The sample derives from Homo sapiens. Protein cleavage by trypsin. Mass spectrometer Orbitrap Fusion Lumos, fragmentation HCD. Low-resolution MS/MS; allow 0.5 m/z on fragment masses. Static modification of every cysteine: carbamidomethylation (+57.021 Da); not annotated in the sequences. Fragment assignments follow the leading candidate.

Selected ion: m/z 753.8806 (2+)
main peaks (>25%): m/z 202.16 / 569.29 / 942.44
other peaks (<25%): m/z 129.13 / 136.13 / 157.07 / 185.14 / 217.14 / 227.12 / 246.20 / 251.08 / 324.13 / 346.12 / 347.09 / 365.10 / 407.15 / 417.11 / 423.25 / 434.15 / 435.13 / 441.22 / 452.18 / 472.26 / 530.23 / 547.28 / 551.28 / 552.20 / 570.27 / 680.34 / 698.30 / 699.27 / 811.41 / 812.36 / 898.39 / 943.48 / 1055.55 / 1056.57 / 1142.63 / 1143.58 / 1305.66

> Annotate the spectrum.
m/z 246.20: y2
m/z 472.26: y4
m/z 569.29: y5
m/z 698.30: y6
m/z 811.41: y7
m/z 942.44: y8
m/z 1055.55: y9
m/z 1142.63: y10
m/z 1305.66: y11
m/z 202.16: b2
m/z 365.10: b3
m/z 452.18: b4
m/z 129.13: y1-H2O
m/z 551.28: y5-H2O
m/z 680.34: y6-H2O
m/z 185.14: b2-NH3
m/z 434.15: b4-H2O
m/z 547.28: b5-H2O
m/z 136.13: Imm-Y
m/z 570.27: y5 13C
m/z 699.27: y6 13C
m/z 812.36: y7 13C
m/z 943.48: y8 13C
m/z 1056.57: y9 13C
m/z 1143.58: y10 13C

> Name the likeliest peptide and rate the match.
* SNYSIMLEPPEVK (99%)

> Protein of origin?
Nebulin (NEB, P20929), residues 7401 to 7413.

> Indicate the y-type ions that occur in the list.
y2, y4, y5, y6, y7, y8, y9, y10 and y11.